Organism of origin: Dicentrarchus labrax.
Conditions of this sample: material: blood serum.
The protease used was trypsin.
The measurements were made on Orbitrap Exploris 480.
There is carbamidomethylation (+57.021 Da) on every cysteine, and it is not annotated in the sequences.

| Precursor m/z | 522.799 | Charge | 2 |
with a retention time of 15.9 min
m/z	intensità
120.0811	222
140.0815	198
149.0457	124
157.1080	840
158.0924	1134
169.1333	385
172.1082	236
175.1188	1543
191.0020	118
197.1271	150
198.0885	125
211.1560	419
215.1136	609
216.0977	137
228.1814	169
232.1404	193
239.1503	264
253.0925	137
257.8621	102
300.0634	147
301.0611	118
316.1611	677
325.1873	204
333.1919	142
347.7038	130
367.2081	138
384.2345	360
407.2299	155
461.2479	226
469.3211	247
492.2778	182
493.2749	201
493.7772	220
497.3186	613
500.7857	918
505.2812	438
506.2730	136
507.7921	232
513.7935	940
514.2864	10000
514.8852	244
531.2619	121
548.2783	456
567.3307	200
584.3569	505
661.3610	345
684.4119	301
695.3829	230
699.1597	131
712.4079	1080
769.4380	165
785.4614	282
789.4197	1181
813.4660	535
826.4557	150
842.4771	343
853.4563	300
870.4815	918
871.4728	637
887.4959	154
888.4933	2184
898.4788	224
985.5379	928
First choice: RVQLSQTGR
ID confidence: firm, 99%
Formula: C42H77N17O14; Calculated mass: 1043.5836 Da; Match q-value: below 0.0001; Measured neutral mass: 1043.583 Da; Order not shown by the fragments: none
Peak assignments:
y1-H2O 157.1080
y1-NH3 158.0924
y1 175.1188
internal SQ-H2O 198.0885
y2-NH3 215.1136
internal SQ 216.0977
a2 228.1814
y2 232.1404
b2-NH3 239.1503
y3-NH3 316.1611
y3 333.1919
b6-H2O²⁺ 347.7038
b3-NH3 367.2081
b3 384.2345
b7²⁺ 407.2299
y4 461.2479
a4 469.3211
b4 497.3186
precursor-H2O²⁺ 513.7935
precursor-NH3²⁺ 514.2864
y5 548.2783
b5-NH3 567.3307
b5 584.3569
y6 661.3610
a6 684.4119
b6-NH3 695.3829
b6 712.4079
a7 785.4614
y7 789.4197
b7 813.4660
b8-NH3 853.4563
b8 870.4815
y8-NH3 871.4728
y8 888.4933